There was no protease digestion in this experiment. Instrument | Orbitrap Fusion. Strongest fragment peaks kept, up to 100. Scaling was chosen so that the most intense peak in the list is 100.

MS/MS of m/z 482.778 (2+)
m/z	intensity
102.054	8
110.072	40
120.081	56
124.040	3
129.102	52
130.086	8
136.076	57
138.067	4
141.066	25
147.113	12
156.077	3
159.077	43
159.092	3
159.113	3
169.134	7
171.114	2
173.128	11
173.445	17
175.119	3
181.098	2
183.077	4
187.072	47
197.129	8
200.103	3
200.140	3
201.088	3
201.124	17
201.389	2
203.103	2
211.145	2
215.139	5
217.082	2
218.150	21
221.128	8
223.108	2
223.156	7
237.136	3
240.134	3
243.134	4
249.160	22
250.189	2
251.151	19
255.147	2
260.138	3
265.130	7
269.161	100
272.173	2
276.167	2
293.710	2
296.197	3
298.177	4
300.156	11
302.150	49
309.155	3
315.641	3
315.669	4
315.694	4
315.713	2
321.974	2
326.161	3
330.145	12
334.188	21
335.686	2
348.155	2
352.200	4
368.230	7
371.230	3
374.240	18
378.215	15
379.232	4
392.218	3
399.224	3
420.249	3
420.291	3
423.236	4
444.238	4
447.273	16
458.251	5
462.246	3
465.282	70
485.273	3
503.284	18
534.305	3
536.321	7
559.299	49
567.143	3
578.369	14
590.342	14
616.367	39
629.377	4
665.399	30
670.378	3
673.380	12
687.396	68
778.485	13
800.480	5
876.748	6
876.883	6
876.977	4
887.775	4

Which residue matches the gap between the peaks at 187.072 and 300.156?
Gap of 113.084 observed, consistent with residue mass 113.084 for leucine or isoleucine (L/I).

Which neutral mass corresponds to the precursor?
That works out to 963.541 Da: (m/z − 1.00728) × 2.

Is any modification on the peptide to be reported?
No modifications to list.

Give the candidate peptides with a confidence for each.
{"GELSLPVHL": 0.99}

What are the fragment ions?
102.054  imm E
110.072  imm H
159.077  a2
187.072  b2
251.151  y2-H2O
269.161  y2
298.177  internal-SLP
300.156  b3
334.188  internal-PVH
368.230  y3
447.273  y4-H2O
465.282  y4
578.369  y5
665.399  y6
778.485  y7

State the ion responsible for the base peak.
m/z 269.161 is identified as y2, representing the last 2 residues (HL), charge 1+.

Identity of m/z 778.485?
m/z 778.485, ion y7, the last 7 residues (LSLPVHL), charge 1+.

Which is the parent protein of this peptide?
FIGNL1-interacting regulator of recombination and mitosis (FIRRM, Q9NSG2), residues 392 to 400.

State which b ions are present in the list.
b2 and b3.